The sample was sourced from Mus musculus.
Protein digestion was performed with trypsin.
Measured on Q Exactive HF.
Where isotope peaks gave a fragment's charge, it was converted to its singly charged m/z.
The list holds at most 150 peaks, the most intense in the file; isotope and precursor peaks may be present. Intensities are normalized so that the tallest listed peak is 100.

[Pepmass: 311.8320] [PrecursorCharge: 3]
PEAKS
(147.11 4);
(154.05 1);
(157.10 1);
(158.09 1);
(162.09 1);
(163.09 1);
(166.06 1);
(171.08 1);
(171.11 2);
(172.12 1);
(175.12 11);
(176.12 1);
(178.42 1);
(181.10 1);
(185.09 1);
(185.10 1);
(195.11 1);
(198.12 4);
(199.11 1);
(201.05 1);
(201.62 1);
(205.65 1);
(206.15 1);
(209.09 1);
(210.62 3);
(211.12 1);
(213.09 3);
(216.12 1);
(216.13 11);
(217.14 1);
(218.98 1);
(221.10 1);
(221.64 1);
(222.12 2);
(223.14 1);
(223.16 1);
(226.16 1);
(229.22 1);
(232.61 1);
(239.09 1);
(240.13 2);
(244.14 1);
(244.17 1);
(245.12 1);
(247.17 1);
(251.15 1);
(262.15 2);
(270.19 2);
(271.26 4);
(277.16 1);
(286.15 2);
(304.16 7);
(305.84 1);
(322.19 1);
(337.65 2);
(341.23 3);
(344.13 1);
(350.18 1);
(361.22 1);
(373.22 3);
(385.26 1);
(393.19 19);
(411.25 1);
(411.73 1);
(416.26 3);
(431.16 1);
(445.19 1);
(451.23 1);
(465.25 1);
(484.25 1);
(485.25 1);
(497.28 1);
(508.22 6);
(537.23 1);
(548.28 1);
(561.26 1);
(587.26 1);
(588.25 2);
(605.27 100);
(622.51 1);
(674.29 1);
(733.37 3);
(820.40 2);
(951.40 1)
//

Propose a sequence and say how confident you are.
ISKPDMSR, almost certain

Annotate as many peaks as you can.
m/z 605.27: y5
m/z 393.19: y3
m/z 216.13: int(SK)
m/z 175.12: y1
m/z 508.22: y4
m/z 198.12: int(SK-H2O)
m/z 213.09: int(PD)
m/z 733.37: y6
m/z 820.40: y7
m/z 588.25: y5-NH3
m/z 262.15: y2
m/z 158.09: y1-NH3
m/z 587.26: y5-H2O
m/z 344.13: int(PDM)
m/z 185.09: int(PD-CO)
m/z 176.12: y1 M+1
m/z 217.14: int(SK) M+1
m/z 245.12: y2-NH3
m/z 431.16: int(PDMS)
m/z 244.14: y2-H2O
m/z 226.16: int(KP)